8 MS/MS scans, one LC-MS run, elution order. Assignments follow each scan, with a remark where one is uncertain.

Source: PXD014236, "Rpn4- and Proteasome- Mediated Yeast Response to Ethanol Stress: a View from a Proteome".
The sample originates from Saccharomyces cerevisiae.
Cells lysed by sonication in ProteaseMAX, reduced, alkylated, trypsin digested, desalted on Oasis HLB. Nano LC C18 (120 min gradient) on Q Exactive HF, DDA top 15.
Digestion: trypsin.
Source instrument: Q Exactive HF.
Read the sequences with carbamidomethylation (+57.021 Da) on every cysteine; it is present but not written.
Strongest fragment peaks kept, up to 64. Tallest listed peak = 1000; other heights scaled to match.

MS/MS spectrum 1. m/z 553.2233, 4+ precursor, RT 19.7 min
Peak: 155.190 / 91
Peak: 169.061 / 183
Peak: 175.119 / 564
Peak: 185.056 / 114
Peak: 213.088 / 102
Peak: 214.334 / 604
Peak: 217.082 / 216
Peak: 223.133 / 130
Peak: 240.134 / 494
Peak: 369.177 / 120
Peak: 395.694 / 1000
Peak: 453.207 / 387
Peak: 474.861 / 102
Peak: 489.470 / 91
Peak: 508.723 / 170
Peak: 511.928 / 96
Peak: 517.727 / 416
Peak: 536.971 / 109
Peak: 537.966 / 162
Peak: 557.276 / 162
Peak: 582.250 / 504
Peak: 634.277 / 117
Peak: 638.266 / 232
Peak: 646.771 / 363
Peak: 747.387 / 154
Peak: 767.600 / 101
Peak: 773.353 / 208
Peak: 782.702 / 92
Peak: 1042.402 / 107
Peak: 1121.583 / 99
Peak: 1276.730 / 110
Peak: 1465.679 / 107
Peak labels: y1 at 175.119; y3(2+) at 223.133; y6(2+) at 395.694; y7(2+) at 453.207; y8(2+) at 517.727; y9(2+) at 582.250; y10(2+) at 646.771; y4-17 at 557.276; y6-17 at 773.353; y8-18(2+) at 508.723; b2-18 at 169.061; internal-SE at 217.082
First choice: EGDNDEEKEEEDSEENRR at M+1
Probability: 0.85
Close rivals: something else (0.15)

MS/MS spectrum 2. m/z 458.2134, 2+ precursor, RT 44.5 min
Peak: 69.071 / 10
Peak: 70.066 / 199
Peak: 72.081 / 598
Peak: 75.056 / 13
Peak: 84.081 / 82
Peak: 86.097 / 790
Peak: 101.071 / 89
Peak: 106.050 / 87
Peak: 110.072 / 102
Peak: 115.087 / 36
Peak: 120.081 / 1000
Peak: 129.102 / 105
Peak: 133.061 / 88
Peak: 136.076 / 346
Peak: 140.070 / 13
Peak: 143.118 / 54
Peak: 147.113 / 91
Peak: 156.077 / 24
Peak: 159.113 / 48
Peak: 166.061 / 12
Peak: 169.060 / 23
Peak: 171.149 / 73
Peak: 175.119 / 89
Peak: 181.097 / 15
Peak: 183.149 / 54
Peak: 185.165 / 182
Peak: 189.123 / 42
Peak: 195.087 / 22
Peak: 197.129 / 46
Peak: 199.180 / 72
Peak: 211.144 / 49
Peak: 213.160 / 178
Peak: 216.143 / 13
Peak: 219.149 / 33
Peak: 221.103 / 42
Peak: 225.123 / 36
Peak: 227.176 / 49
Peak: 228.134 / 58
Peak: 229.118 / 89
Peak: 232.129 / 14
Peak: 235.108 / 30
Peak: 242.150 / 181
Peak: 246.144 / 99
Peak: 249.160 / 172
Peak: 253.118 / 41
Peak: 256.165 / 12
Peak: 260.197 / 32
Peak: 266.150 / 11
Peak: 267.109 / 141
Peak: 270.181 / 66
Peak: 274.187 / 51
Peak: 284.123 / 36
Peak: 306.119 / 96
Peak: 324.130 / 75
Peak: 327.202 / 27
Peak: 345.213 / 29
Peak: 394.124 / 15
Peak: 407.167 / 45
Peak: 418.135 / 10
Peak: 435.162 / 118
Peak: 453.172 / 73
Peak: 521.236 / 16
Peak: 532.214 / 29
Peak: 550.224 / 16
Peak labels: y1 at 106.050; y2 at 253.118; b2 at 267.109; b3 at 324.130; b4 at 453.172; b5 at 550.224; y2-18 at 235.108; b3-18 at 306.119; b4-18 at 435.162; b5-18 at 532.214; internal-PL-28 at 183.149; internal-HG at 195.087; internal-PL at 211.144; internal-GEP at 284.123; imm P at 70.066; imm L/I at 86.097; imm H at 110.072; imm F at 120.081
First choice: EHGEPLFS
Probability: 0.75
Close rivals: something else (0.25)

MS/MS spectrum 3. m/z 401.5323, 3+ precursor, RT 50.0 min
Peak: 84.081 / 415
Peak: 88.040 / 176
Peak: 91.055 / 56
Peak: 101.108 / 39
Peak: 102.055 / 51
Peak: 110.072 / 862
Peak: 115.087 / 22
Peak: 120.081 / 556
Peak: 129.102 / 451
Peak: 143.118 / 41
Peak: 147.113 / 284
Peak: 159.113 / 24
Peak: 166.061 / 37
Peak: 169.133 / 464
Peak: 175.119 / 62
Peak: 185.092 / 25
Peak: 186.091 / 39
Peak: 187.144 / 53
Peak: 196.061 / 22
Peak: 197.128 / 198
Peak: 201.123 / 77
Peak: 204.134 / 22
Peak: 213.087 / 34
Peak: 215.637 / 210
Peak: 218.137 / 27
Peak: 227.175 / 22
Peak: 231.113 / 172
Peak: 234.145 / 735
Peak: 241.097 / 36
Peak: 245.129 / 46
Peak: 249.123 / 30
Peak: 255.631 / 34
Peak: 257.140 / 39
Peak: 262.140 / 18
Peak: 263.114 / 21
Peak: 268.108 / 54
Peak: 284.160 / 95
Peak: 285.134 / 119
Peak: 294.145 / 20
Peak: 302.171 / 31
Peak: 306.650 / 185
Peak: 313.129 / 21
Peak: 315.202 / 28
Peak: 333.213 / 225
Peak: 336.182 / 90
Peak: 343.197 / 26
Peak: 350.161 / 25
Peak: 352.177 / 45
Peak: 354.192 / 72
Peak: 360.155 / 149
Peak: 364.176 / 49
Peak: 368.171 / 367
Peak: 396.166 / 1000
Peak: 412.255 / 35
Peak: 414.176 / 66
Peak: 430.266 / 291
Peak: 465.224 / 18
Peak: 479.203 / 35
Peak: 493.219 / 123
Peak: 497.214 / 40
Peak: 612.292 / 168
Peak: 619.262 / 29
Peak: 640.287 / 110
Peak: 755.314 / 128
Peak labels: y1 at 147.113; y2 at 234.145; y3 at 333.213; y4 at 430.266; y4(2+) at 215.637; b3 at 414.176; y1-18 at 129.102; y3-18 at 315.202; y4-18 at 412.255; b3-18 at 396.166; b4-18 at 493.219; b5-18 at 640.287; b6-18 at 755.314; a1 at 102.055; a2 at 249.123; internal-PV-28 at 169.133; internal-DP-28 at 185.092; internal-PV at 197.128; internal-DP at 213.087; internal-PF at 245.129; internal-FH-28 at 257.140; internal-PVS at 284.160; internal-FH at 285.134; internal-PFD at 360.155; internal-HPFD at 497.214; imm K-17 at 84.081; imm D at 88.040; imm K at 101.108; imm H at 110.072; imm F at 120.081
First choice: EFHPFDPVSK
Probability: 0.99

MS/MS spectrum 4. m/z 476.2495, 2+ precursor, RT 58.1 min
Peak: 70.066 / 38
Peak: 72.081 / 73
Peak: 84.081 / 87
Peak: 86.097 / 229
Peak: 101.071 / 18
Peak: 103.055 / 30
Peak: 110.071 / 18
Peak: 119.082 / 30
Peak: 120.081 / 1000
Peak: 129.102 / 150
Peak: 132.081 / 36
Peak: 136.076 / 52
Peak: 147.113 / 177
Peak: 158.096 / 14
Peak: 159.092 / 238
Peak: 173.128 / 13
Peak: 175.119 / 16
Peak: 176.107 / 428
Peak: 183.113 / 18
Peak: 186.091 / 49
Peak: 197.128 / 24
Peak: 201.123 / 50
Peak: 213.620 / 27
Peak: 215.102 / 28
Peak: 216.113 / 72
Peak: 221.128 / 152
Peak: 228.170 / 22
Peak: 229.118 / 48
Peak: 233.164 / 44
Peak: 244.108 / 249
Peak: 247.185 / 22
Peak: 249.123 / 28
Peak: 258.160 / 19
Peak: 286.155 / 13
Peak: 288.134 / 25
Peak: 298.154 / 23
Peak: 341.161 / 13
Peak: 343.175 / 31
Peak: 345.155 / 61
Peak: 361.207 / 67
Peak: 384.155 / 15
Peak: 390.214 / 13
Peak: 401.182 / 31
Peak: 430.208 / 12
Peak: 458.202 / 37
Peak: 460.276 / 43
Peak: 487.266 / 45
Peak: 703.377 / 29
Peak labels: y1 at 147.113; y3 at 361.207; y4 at 460.276; y6 at 703.377; b2 at 249.123; y1-18 at 129.102; y2-18 at 228.170; b3-18 at 288.134; a2 at 221.128; internal-VD at 215.102; internal-GW-28 at 216.113; internal-GW at 244.108; internal-WV-28 at 258.160; internal-WV at 286.155; internal-GWV at 343.175; internal-TGW at 345.155; internal-WVD at 401.182; internal-GWVD at 458.202; imm V at 72.081; imm K-17 at 84.081; imm F at 120.081; imm W at 159.092
First choice: FTGWVDVK
Probability: 0.55
Close rivals: something else (0.45)

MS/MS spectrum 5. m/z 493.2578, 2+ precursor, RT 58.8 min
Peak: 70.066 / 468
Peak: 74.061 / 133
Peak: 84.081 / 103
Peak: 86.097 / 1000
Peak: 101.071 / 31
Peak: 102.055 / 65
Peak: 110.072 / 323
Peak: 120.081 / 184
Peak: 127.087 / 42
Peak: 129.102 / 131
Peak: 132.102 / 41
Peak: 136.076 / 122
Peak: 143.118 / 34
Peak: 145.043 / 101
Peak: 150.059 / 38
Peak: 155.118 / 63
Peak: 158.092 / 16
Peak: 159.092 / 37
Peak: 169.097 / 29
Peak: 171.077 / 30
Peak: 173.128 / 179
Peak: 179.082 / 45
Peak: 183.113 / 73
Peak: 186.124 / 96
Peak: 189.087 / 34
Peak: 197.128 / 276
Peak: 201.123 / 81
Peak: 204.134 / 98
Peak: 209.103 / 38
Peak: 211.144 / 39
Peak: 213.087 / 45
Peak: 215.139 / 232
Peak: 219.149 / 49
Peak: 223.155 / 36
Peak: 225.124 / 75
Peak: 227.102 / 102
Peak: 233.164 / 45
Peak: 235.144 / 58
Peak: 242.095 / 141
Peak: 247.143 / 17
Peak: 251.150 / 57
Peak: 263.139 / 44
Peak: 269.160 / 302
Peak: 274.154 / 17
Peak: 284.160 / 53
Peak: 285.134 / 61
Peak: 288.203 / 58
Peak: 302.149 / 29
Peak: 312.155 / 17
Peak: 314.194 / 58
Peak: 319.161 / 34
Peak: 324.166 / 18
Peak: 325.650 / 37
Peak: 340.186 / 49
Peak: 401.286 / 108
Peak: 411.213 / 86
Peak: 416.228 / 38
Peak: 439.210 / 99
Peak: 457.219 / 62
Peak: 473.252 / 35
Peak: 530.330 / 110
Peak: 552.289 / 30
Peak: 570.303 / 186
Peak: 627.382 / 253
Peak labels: y1 at 132.102; y2 at 269.160; y3 at 416.228; y4 at 473.252; y5 at 570.303; b2 at 201.123; y2-18 at 251.150; b2-18 at 183.113; b3-18 at 284.160; a2 at 173.128; internal-ST-18 at 171.077; internal-ST at 189.087; internal-FH at 285.134; internal-PGF at 302.149; internal-PGFH at 439.210; imm P at 70.066; imm T at 74.061; imm L/I at 86.097; imm H at 110.072; imm F at 120.081
First choice: LSTNPGFHL
Probability: 0.99

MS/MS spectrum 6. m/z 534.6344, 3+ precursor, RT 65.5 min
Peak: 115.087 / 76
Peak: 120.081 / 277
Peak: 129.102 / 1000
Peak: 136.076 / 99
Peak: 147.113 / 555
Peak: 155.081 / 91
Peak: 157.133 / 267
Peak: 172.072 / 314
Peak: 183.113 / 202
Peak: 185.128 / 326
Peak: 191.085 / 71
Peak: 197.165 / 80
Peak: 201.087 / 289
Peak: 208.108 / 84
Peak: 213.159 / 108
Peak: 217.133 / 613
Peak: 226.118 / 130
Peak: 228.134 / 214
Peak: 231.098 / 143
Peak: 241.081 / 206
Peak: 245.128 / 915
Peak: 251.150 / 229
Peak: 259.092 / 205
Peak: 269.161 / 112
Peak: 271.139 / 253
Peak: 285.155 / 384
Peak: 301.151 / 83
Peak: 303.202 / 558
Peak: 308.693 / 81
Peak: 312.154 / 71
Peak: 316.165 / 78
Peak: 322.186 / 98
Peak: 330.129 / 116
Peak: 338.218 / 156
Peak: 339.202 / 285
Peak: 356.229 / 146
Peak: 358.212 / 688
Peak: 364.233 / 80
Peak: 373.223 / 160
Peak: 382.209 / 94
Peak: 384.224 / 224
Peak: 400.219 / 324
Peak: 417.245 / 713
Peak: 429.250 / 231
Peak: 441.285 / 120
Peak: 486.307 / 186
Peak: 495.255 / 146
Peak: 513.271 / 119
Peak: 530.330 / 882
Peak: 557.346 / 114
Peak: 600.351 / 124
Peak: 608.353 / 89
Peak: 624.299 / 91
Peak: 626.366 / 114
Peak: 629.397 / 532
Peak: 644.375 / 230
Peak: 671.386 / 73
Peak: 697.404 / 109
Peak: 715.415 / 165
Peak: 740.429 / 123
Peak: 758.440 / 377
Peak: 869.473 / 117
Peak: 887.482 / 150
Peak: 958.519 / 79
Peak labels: y1 at 147.113; y3 at 303.202; y4 at 417.245; y5 at 530.330; y6 at 629.397; y7 at 758.440; y8 at 887.482; y9 at 958.519; b4 at 384.224; b6 at 644.375; b7 at 715.415; b7(2+) at 358.212; y1-18 at 129.102; y4-17 at 400.219; y7-18 at 740.429; y8-18 at 869.473; b3-18 at 269.161; b6-18 at 626.366; b7-18 at 697.404; a4 at 356.229; internal-LA-28 at 157.133; internal-NG at 172.072; internal-LA at 185.128; internal-AE at 201.087; internal-VL at 213.159; internal-PF-28 at 217.133; internal-LN at 228.134; internal-EE-28 at 231.098; internal-EE-18 at 241.081; internal-PF at 245.128; internal-EE at 259.092; internal-NGV at 271.139; internal-LNG at 285.155; internal-AEE at 330.129; internal-KPF at 373.223; internal-PFLA at 429.250; internal-KPFL at 486.307; imm F at 120.081
First choice: GTKPFLAEEVLNGVK
Probability: 0.99

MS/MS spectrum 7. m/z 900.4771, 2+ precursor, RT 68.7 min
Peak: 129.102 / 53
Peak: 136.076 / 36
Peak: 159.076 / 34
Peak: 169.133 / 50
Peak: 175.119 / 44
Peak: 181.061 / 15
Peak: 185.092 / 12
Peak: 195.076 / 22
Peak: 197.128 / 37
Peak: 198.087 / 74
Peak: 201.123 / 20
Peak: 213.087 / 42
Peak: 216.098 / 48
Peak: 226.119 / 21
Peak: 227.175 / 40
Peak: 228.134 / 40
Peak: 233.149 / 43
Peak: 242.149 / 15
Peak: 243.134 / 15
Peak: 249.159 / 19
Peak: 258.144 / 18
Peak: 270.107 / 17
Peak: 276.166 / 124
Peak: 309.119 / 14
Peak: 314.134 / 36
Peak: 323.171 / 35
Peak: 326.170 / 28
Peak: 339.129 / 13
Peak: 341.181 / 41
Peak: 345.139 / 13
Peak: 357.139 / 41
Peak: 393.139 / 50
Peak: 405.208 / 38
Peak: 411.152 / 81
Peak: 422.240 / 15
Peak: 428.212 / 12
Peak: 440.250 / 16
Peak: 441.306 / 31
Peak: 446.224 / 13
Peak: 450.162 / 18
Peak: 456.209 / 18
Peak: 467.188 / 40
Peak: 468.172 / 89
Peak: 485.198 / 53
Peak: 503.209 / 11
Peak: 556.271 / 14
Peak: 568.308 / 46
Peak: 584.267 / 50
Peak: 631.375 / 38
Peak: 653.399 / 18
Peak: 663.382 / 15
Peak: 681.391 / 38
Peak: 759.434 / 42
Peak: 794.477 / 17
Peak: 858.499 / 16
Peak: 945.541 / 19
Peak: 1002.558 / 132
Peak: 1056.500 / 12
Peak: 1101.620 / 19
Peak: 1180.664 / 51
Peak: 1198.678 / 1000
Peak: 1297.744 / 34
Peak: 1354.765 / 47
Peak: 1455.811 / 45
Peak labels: y1 at 175.119; y2 at 276.166; y3 at 405.208; y5 at 631.375; y6 at 759.434; y7 at 858.499; y8 at 945.541; y9 at 1002.558; y10 at 1101.620; y11 at 1198.678; y12 at 1297.744; y13 at 1354.765; y14 at 1455.811; b2 at 216.098; b3 at 345.139; b5 at 503.209; y11-18 at 1180.664; b2-18 at 198.087; b5-18 at 485.198; b6-18 at 584.267; internal-TG at 159.076; internal-VP-28 at 169.133; internal-VP at 197.128; internal-LI at 227.175; internal-VQ at 228.134; internal-QL at 242.149; internal-IE at 243.134; internal-TGV at 258.144; internal-PVGS at 341.181; internal-PVGSV at 440.250; internal-PVGSVQ at 568.308
First choice: QSETGVPVGSVQLIETR
Probability: 0.99

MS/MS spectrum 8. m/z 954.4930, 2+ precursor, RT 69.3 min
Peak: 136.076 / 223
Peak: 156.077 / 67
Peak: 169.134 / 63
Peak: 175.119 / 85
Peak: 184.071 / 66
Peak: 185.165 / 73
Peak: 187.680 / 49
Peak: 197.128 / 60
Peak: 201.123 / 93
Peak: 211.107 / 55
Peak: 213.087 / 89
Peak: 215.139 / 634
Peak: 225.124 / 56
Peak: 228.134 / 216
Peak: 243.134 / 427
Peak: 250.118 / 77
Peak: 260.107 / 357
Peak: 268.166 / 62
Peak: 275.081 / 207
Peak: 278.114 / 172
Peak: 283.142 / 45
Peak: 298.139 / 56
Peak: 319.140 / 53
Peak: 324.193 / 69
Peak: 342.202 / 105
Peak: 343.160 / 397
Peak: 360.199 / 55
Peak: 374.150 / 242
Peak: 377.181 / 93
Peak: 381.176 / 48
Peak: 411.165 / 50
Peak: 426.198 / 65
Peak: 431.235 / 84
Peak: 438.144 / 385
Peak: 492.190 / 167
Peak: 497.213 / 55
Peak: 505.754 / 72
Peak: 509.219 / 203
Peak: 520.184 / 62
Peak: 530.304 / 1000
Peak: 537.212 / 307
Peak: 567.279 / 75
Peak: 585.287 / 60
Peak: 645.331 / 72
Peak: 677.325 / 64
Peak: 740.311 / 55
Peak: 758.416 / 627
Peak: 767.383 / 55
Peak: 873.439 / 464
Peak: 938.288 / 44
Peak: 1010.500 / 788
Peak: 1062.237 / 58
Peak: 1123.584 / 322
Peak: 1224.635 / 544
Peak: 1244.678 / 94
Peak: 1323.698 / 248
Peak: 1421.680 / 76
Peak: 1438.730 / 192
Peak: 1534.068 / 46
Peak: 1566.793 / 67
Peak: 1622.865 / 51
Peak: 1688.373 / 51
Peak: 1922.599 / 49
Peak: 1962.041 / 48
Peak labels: y1 at 175.119; y3 at 360.199; y4 at 431.235; y5 at 530.304; y6 at 645.331; y7 at 758.416; y8 at 873.439; y9 at 1010.500; y9(2+) at 505.754; y10 at 1123.584; y11 at 1224.635; y12 at 1323.698; y13 at 1438.730; y14 at 1566.793; b2 at 243.134; b3 at 342.202; b5 at 585.287; b2-18 at 225.124; b3-18 at 324.193; b5-18 at 567.279; a2 at 215.139; internal-VT at 201.123; internal-VQ at 228.134; internal-VQD at 343.160
First choice: EIVQDVTLHDLDVANAR
Probability: 0.99